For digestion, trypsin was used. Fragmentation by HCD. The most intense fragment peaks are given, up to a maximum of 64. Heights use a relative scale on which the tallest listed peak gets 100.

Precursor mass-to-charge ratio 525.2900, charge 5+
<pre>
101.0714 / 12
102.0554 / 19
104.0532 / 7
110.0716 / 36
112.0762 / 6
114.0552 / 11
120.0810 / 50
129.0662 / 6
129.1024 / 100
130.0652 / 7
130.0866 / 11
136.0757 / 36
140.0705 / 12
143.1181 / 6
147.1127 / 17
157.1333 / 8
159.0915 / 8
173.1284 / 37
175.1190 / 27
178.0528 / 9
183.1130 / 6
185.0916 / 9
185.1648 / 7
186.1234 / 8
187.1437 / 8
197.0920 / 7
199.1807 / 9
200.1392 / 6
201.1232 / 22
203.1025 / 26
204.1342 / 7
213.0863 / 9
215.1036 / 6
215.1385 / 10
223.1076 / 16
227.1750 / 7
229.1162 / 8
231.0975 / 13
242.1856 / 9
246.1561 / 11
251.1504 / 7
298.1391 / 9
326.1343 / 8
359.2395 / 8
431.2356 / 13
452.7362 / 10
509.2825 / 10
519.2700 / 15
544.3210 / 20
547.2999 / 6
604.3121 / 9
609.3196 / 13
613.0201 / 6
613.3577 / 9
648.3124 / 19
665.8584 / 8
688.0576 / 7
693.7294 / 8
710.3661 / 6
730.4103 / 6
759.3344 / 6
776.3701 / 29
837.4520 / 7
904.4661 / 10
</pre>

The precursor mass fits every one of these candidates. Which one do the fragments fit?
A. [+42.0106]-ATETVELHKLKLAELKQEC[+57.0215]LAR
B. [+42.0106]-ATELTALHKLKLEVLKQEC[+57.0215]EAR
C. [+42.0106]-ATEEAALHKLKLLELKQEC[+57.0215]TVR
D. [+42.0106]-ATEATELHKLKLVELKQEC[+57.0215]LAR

A

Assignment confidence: 0.99
Explained peaks:
- 175.1190: y1
- 246.1561: y2
- 359.2395: y3
- 519.2700: y4
- 648.3124: y5
- 776.3701: y6
- 904.4661: y7
- 452.7362: y7++
- 509.2825: y8++
- 609.3196: y10++
- 665.8584: y11++
- 613.0201: y15+++
- 693.7294: y17+++
- 114.0552: b1
- 215.1036: b2
- 197.0920: b2-H2O
- 326.1343: b3-H2O
- 730.4103: b13-NH3++
- 101.0714: immonium Q
- 102.0554: immonium E
- 110.0716: immonium H
- 613.3577: y15+++ M+1